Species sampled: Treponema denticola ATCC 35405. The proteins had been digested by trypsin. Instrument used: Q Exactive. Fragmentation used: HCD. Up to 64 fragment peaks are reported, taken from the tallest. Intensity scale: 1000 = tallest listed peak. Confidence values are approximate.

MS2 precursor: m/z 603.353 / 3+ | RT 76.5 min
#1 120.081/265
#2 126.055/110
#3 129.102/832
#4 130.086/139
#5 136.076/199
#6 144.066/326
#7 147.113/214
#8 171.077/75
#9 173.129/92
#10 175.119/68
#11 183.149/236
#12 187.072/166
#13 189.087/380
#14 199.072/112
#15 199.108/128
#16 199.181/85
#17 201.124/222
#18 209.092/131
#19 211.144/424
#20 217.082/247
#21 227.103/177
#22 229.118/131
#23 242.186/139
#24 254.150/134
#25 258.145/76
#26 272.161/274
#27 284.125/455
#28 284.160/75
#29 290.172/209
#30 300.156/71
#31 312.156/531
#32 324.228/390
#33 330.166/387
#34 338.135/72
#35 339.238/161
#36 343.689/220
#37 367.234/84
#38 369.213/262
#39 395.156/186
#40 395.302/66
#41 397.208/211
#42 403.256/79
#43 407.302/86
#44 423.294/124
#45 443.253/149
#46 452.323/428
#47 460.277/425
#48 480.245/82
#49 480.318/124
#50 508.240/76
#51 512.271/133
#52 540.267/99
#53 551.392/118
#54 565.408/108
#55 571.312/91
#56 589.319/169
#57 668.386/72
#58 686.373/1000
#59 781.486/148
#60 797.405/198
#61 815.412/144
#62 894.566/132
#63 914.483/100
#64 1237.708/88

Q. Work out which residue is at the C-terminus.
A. Residue: lysine (K).

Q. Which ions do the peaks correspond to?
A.
| m/z | ion |
|---|---|
| 129.102 | y1-H2O |
| 130.086 | y1-NH3 |
| 147.113 | y1 |
| 183.149 | int(PL-CO) |
| 187.072 | int(EG) |
| 189.087 | a2 |
| 199.072 | b2-H2O |
| 199.108 | int(EP-CO) |
| 201.124 | int(VE-CO) |
| 209.092 | int(EP-H2O) |
| 211.144 | int(PL) |
| 217.082 | b2 |
| 227.103 | int(EP) |
| 229.118 | int(VE) |
| 242.186 | int(IK) |
| 272.161 | y2-H2O |
| 284.125 | int(PEG) |
| 290.172 | y2 |
| 300.156 | int(EGL) |
| 312.156 | b3-H2O |
| 324.228 | int(PLL) |
| 330.166 | b3 |
| 339.238 | int(IKP) |
| 343.689 | y6^2+ |
| 397.208 | int(PEGL) |
| 403.256 | y3 |
| 423.294 | int(PLLV) |
| 443.253 | b4 |
| 452.323 | int(IIKP) |
| 460.277 | y4 |
| 540.267 | int(PEGLE(+14.02)) |
| 571.312 | y5-H2O |
| 589.319 | y5 |
| 686.373 | y6 |
| 781.486 | b7 |
| 797.405 | y7-H2O |
| 815.412 | y7 |
| 894.566 | b8 |
| 914.483 | y8 |
| 1237.708 | y11 |

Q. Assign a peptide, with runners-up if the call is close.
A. DTIIKPLLVEPEGLE(+14.02)K
Confidence in the match: good
Next best: none

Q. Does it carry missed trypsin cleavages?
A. No missed cleavages.

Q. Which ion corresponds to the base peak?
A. What appears at m/z 686.373 is y6, namely the last 6 residues (PEGLEK), charge 1+.

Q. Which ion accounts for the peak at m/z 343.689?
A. You are looking at y6^2+ at m/z 343.689, which corresponds to the last 6 residues (PEGLEK), charge 2+.